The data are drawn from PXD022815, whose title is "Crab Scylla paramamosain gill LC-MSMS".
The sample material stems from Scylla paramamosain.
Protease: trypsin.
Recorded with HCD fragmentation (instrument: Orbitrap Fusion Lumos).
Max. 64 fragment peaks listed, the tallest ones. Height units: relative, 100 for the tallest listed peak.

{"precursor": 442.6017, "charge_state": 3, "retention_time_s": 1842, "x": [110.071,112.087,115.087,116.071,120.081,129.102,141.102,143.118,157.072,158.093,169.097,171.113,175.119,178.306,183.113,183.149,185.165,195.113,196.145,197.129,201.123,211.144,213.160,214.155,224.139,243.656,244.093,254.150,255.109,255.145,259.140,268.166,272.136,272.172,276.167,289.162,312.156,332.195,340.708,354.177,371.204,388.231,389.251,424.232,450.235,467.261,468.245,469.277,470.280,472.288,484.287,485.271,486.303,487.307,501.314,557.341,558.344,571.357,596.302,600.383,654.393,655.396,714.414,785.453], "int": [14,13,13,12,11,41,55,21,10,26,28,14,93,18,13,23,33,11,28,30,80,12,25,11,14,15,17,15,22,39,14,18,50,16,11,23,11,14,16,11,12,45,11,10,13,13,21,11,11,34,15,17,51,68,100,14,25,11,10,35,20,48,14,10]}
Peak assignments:
501.314 → y4
175.119 → y1
272.136 → y2-NH3
388.231 → y3
600.383 → y5
158.093 → y1-NH3
289.162 → y2
468.245 → b4-NH3
485.271 → b4
484.287 → y4-NH3
224.139 → b2-H2O
467.261 → b4-H2O
112.087 → imm(R-NH3)
371.204 → y3-NH3
214.155 → a2
596.302 → b5-NH3
Leading candidate: QLKDQLVLVNR
ID confidence: 0.99
PTMs: none
Formula: C58H104N18O17
Protein match: Uncharacterized protein (O3P69_017345, A0AAW0TVD5)
Protein positions: 26-36
Protein's organism: Scylla paramamosain
Neutral mass: 1324.783 Da